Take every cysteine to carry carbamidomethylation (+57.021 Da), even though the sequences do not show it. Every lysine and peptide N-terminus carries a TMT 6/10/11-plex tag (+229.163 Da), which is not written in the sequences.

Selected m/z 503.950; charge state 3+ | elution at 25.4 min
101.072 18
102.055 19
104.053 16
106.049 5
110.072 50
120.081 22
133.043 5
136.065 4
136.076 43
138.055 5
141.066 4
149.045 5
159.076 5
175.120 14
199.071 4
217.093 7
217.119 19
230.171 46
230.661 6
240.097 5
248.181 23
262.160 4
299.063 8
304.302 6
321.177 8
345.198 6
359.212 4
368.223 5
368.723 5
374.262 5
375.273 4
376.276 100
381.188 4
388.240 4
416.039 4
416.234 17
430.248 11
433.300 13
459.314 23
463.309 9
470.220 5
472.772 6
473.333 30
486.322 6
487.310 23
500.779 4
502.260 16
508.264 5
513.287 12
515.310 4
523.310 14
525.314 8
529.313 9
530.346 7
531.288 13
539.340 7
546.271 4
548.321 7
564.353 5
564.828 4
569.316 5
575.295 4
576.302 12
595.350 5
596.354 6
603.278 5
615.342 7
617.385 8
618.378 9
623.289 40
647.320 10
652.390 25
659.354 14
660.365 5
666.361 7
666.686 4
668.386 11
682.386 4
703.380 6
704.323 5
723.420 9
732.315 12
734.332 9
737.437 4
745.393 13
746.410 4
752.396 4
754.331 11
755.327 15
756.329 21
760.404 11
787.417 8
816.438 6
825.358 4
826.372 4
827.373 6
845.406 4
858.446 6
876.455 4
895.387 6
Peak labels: 376.28 -> y1, 652.39 -> y3, 723.42 -> y4, 359.21 -> b1, 430.25 -> b2, 531.29 -> b3, 659.35 -> b4, 787.42 -> b5, 858.45 -> b6, 487.31 -> y2-H2O, 513.29 -> b3-H2O, 101.07 -> imm(Q), 102.06 -> imm(E), 120.08 -> imm(F), 230.17 -> tag ion
Top candidate: EATQQAFEK [near certain]
Monoisotopic mass: 1508.8241 Da
Share of listed intensity explained: 30%
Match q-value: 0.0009
Observed mass: 1508.828 Da
Order taken from the database: F7-E8

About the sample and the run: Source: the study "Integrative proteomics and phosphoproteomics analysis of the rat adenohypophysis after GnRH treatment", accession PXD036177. The sample was obtained from Rattus norvegicus. The sample: material: adenohypophysis; multiplexed conditions: negative control and GnRH (gonadorelin) treated. Proteolysis was carried out with trypsin. How were the spectra acquired? On Q Exactive HF, using HCD.